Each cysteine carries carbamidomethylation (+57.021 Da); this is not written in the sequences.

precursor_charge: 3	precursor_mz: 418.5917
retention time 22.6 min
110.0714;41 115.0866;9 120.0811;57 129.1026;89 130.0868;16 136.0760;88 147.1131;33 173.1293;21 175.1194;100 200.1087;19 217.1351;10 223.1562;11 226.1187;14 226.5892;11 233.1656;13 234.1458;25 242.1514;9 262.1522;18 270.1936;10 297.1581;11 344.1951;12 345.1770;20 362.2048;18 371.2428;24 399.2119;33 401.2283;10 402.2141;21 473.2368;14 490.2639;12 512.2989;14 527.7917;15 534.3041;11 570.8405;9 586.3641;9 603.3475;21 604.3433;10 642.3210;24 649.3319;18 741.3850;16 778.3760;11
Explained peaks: 147.1131 y1+; 234.1458 y2+; 362.2048 y3+; 490.2639 y4+; 603.3475 y5+; 570.8405 y10++; 129.1026 y1-H2O+; 130.0868 y1-NH3+; 344.1951 y3-H2O+; 345.1770 y3-NH3+; 473.2368 y4-NH3+
Top candidate: IKPQALLQQSK (99%)
Modifications: none
Chemical formula: C56H100N16O16
Calculated mass: 1252.7503 Da
Bonds covered: 6 of 10
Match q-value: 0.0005
Neutral mass: 1252.753 Da
Order not fixed by the main ion series: K2-L6

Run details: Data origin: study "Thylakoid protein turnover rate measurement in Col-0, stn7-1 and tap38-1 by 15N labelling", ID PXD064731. Taxonomy: Arabidopsis thaliana. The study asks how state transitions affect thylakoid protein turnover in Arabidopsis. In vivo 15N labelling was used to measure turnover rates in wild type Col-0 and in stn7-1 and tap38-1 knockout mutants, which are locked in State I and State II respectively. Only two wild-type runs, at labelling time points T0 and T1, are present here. Enzyme: trypsin. Measured on Orbitrap Exploris 240 (HCD).